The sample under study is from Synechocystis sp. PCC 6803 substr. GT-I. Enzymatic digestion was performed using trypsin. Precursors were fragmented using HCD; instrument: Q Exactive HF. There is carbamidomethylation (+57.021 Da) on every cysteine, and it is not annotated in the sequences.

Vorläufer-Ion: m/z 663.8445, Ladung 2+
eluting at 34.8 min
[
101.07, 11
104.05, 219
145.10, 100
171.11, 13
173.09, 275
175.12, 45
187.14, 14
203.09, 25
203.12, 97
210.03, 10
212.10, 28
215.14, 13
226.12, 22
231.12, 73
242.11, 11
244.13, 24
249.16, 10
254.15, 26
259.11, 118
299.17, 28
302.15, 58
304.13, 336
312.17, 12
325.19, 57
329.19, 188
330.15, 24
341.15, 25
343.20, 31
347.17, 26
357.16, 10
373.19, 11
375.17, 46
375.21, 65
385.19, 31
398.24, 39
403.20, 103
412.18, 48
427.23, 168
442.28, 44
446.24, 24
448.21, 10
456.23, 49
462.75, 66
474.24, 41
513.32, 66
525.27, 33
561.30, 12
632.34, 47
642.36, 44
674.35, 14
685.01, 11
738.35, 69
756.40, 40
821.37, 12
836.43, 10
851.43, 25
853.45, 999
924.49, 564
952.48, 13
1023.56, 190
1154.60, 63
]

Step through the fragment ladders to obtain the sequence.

In neutral form, the 2+ precursor at m/z 663.8445 has a mass of 1325.674 Da.

y series, read from the C-terminus, starting from water plus a proton (19.018):
y1 175.12: +156.10 = R
y3 329.19: +154.07 = a gap that fits G + P (order open)
y4 442.28: +113.09 = L/I
y5 513.32: +71.04 = A
y6 642.36: +129.04 = E
y7 756.40: +114.04 = N
y8 853.45: +97.05 = P
y9 924.49: +71.04 = A
y10 1023.56: +99.07 = V
y11 1154.60: +131.04 = M
Mass difference, last y ion to MH+: 172.08 = a gap that fits A + T (order open)

b series, N-terminal end first, starting from the mass of a proton (1.007):
b2 173.09: +172.08 = a gap that fits A + T (order open)
b3 304.13: +131.04 = M
b4 403.20: +99.07 = V
b5 474.24: +71.04 = A

Sequence with mass gaps: [172.08]MVAPNEAL[154.07]R. L is written for L/I.

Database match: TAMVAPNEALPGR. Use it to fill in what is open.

Gap 172.08 -> TA (172.085)
Gap 154.07 -> PG (154.074)
The peptide's calculated mass is 1325.676 Da.

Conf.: 99%
Peak assignments: 104.05 -> M immonium, 145.10 -> a2+, 171.11 -> int VA, 173.09 -> b2+, 175.12 -> y1+, 203.09 -> int AM, 203.12 -> int MV-CO, 212.10 -> int PN, 231.12 -> int MV, 302.15 -> int AMV, 304.13 -> b3+, 312.17 -> y3-NH3+, 329.19 -> y3+, 341.15 -> int PNE, 373.19 -> int AMVA, 375.21 -> a4+, 385.19 -> b4-H2O+, 403.20 -> b4+, 412.18 -> int APNE, 427.23 -> y8++, 442.28 -> y4+, 446.24 -> a5+, 456.23 -> b5-H2O+, 462.75 -> y9++, 474.24 -> b5+, 513.32 -> y5+, 525.27 -> int PNEAL, 642.36 -> y6+, 756.40 -> y7+, 836.43 -> y8-NH3+, 853.45 -> y8+, 924.49 -> y9+, 1023.56 -> y10+, 1154.60 -> y11+